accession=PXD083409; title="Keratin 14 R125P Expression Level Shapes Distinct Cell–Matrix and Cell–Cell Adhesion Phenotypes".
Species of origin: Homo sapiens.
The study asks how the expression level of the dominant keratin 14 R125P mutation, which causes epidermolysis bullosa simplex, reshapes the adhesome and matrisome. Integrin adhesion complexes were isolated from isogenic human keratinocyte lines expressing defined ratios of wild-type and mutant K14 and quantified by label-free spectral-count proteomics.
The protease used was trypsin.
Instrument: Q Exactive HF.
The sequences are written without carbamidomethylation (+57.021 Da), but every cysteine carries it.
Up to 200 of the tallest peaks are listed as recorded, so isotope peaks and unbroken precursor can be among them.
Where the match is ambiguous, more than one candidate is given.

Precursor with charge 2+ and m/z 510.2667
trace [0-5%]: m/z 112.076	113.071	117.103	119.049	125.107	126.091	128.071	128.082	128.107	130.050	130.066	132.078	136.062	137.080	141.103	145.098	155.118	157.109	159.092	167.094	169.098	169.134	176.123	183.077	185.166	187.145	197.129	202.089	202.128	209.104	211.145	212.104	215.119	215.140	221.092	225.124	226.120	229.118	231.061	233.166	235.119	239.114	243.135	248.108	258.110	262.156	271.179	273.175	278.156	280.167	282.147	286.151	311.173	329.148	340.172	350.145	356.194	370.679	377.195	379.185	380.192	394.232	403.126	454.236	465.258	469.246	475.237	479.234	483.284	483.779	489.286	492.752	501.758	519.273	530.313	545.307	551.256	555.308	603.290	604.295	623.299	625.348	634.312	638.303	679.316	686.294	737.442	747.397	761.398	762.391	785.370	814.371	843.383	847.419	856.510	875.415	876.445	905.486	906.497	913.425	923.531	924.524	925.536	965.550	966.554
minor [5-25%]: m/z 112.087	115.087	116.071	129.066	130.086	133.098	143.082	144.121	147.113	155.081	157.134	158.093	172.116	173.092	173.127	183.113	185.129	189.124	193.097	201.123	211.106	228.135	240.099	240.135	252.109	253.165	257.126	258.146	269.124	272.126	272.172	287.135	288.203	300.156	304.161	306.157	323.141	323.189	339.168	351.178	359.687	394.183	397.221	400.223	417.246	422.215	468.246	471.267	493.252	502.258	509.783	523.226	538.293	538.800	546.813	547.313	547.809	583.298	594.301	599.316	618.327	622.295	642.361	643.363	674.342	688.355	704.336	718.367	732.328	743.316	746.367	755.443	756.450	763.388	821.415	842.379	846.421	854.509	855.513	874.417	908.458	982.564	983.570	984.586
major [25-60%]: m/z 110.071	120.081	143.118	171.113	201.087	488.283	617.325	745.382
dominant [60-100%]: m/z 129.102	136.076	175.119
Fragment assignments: y1 +R at 175.119, y2 +L at 288.203, y3 +E at 417.246, y4 +Q at 545.307, y5 +E at 674.342, y6 +F at 821.415, b4 at 603.290, b5 +E at 732.328, y1-H2O at 157.109, y1-NH3 at 158.093, y2-NH3 at 271.179, y3-NH3 at 400.223, a5 at 704.336, prec-NH3²⁺ at 501.758, immonium R-NH3 at 112.087, immonium F at 120.081, y1+i at 176.123
Interpretation: (+42.01)-RFEQELR
Assignment confidence: outside chance, 35%
Precursor neutral mass: 1018.519 Da